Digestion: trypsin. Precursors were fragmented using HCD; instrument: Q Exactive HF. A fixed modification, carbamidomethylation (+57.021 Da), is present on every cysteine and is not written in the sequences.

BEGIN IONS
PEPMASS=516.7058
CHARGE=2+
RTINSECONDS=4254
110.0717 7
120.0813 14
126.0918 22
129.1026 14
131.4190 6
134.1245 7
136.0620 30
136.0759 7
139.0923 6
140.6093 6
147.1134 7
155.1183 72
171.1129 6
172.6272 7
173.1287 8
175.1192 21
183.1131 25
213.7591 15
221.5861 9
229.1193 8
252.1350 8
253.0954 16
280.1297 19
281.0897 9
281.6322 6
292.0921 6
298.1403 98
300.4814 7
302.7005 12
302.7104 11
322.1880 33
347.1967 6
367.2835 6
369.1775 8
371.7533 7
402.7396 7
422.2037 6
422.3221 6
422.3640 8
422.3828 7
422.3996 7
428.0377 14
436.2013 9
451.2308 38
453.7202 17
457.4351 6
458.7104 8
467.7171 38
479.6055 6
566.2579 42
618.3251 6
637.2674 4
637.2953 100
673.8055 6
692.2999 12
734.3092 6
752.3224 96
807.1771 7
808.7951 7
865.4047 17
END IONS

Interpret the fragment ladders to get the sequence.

A precursor at m/z 516.7058 with charge 2+ means a neutral mass of 1031.397 Da.

Start at 19.018 (water plus a proton) and follow the y series from the C-terminus:
y1 175.1192: +156.1014 = R
y2 322.1880: +147.0688 = F
y3 451.2308: +129.0428 = E
y4 566.2579: +115.0271 = D
y5 637.2953: +71.0374 = A
y6 752.3224: +115.0271 = D
y7 865.4047: +113.0823 = L/I
MH+ exceeds the last y ion by 167.00, corresponding to S(+79.97)

Result: S(ph)LDADEFR, 1031.396 Da (calculated). Caveat: nothing in these steps tells L from I.

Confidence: confident, 99%
Matched peaks: 175.1192 y1 | 322.1880 y2 | 451.2308 y3 | 566.2579 y4 | 637.2953 y5 | 752.3224 y6 | 865.4047 y7 | 281.0897 b2 | 734.3092 y6-H2O | 183.1131 b2-H3PO4 | 298.1403 b3-H3PO4 | 369.1775 b4-H3PO4 | 253.0954 a2 | 467.7171 p-H3PO4++ | 229.1193 internal-LD | 120.0813 Imm-F